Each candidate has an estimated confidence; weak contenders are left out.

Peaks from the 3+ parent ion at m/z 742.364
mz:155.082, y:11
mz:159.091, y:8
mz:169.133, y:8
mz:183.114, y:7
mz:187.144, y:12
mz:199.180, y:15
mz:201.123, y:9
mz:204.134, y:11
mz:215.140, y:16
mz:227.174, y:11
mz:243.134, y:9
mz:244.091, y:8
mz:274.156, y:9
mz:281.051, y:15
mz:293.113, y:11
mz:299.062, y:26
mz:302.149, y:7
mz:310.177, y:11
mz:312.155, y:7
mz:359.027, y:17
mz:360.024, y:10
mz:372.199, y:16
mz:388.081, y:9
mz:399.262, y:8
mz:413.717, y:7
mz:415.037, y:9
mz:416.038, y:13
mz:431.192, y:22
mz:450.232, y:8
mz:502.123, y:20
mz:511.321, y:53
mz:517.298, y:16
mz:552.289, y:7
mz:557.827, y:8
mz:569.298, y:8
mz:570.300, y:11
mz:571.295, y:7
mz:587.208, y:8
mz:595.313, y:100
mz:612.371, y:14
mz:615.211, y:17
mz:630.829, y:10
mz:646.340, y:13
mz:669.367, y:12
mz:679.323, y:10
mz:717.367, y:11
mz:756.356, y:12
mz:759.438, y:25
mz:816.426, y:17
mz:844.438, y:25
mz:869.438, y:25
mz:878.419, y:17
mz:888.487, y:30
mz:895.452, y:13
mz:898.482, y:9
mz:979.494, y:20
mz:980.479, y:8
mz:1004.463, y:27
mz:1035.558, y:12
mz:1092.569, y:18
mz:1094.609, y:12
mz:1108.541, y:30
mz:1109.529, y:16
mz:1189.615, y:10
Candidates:
- FPLMLDVYELC(cam)TPELQEK (prob. 99%)
Molecular formula: C101H157N21O31S2; Matched intensity: 19%; Cleavages seen: 9 of 17; Observed mass: 2224.070 Da; Order taken from the database: F1-D6, L15-K18
Peak annotations: 372.199: y6 2+ | 413.717: y7-H2O 2+ | 517.298: y4 | 646.340: y5 | 717.367: b6 | 816.426: b7 | 844.438: y7 | 979.494: b8 | 1004.463: y8 | 1108.541: b9

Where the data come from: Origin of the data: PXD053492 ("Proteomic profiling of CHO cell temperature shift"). Derived from Cricetulus griseus. The proteins had been digested by trypsin. The fragmentation method was HCD, and the measurements were made on Orbitrap Eclipse.